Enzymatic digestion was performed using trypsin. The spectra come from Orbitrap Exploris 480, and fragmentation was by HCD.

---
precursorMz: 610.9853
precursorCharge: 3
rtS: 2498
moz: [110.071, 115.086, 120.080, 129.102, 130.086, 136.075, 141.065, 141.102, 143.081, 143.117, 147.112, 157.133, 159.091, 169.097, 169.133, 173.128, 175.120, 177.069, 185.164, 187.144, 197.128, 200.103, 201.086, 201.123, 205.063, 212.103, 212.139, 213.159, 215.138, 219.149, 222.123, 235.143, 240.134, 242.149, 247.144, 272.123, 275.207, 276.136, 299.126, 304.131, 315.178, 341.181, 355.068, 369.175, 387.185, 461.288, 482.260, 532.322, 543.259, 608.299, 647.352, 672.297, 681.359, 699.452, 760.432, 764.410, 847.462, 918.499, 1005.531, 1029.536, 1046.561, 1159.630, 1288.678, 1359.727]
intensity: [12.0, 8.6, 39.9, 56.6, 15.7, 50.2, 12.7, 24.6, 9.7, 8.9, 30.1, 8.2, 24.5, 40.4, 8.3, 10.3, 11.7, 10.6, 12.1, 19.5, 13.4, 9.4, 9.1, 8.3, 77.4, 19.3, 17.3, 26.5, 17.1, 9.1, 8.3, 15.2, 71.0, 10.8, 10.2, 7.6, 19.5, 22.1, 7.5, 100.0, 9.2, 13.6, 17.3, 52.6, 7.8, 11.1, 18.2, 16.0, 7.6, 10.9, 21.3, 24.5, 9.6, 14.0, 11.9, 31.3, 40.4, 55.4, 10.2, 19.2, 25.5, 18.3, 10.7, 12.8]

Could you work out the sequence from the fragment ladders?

Since the precursor at m/z 610.9853 has charge 3+, its neutral mass is 1829.934 Da.

Here is the y series, read from the C-terminus and starting from water plus a proton (19.018):
y1 147.112: +128.094 = K
y2 275.207: +128.095 = K
y3 461.288: +186.081 = W
y4 532.322: +71.034 = A
y5 647.352: +115.030 = D
y6 760.432: +113.080 = L/I
y7 847.462: +87.030 = S
y8 918.499: +71.037 = A
y9 1046.561: +128.062 = Q
y10 1159.630: +113.069 = L/I
y11 1288.678: +129.048 = E
y12 1359.727: +71.049 = A
Going from the last y ion to the whole peptide (MH+): 471.21 = an open gap

b series | from N-terminus | start H+ (1.007):
b2 205.063: +204.056 = a gap that fits G + M(+15.99) (order open)
b3 304.131: +99.068 = V
b 543.259: +239.128 = an open gap
b 672.297: +129.038 = E

The complement of y 1359.727 lies 168.09 from b 304.131: a gap that fits A + P (order open)

These singly charged ions give only part of the sequence: [204.056 Da]V[168.09 Da]AELQASLDAWKK. I and L are not distinguished.

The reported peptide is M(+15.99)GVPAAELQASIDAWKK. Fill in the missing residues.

M(+15.99)G accounts for the 204.056 gap (calc. 204.057).
PA accounts for the 168.09 gap (calc. 168.090).
Peptide mass: 1829.935 Da (calculated).

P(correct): 0.99
Assignments: 304.131 is b3; 205.063 is b2; 240.134 is b3-CH4SO; 129.102 is y1-H2O; 918.499 is y8; 369.175 is int PAAE; 169.097 is int PA; 847.462 is y7; 764.410 is y14^2+; 147.112 is y1; 1046.561 is y9; 141.102 is int PA-CO; 159.091 is imm. W; 672.297 is b7; 276.136 is a3; 647.352 is y5; 275.207 is y2; 1029.536 is y9-NH3; 1159.630 is y10; 482.260 is int PAAEL; 532.322 is y4; 130.086 is y1-NH3; 197.128 is int VP; 1359.727 is y12; 141.065 is b2-CH4SO; 760.432 is y6; 461.288 is y3; 608.299 is b7-CH4SO; 242.149 is int LQ; 1288.678 is y11; 177.069 is a2; 173.128 is int SI-CO; 143.081 is int AA; 200.103 is int QA; 315.178 is y5-H2O^2+; 201.086 is int AE; 115.086 is int AA-CO; 201.123 is int SI; 169.133 is int VP-CO; 387.185 is int ASID; 272.123 is int AAE; 543.259 is b6